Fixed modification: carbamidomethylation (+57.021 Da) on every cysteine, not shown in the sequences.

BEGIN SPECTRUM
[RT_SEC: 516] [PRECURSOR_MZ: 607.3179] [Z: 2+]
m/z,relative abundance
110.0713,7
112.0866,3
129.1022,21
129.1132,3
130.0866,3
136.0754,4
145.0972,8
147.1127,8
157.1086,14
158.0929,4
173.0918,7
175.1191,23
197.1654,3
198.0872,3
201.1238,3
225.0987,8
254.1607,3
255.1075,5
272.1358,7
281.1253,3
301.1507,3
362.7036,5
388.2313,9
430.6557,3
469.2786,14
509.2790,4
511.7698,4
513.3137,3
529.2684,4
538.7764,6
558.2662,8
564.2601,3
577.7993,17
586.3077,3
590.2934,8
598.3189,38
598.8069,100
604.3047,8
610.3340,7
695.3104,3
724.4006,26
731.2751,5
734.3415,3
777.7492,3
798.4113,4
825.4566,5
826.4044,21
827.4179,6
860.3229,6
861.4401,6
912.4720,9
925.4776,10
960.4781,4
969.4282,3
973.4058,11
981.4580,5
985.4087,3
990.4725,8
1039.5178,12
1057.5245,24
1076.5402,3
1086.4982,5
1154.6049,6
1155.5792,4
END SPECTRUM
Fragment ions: y(1) (175.1191); y(3) (388.2313); y(5) (604.3047); y(8) (960.4781); y(9) (1057.5245); y(9)^2 (529.2684); b(2) (254.1607); b(5) (610.3340); b(7) (826.4044); b(8) (925.4776); b(9) (1039.5178); y(1)-H2O (157.1086); y(1)-NH3 (158.0929); y(2)-NH3 (272.1358); a(1) (129.1132); a(7) (798.4113); precursor-H2O^2 (598.3189); precursor-NH3^2 (598.8069); immonium R-NH3 (112.0866)
Proposed peptide: RPLNESEVNR
Confidence: very high, 99%
Close rivals: none in contention
Calculated mass: 1212.6211 Da
Error: +0.1 ppm
Backbone bonds with an ion: 6 of 9
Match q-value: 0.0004
Source protein: Kinesin-1 heavy chain (Kif5b, Q61768)
Protein positions: 16-25
Taxon: Mus musculus
Measured neutral mass: 1212.621 Da
Cleavage: one end was not made by the enzyme
Residues whose order the peaks leave open: L3-E5, S6-E7

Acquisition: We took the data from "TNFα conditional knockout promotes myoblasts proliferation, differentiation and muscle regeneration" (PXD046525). The biological source of the sample is Mus musculus. Sample details: material: primary myoblasts; genotype: floxed control (Tnf flox); time: 2 days differentiation; extract: cytoplasmic protein fraction. Peptides were generated by digestion with trypsin. Acquisition details: instrument Orbitrap Exploris 480, fragmentation HCD.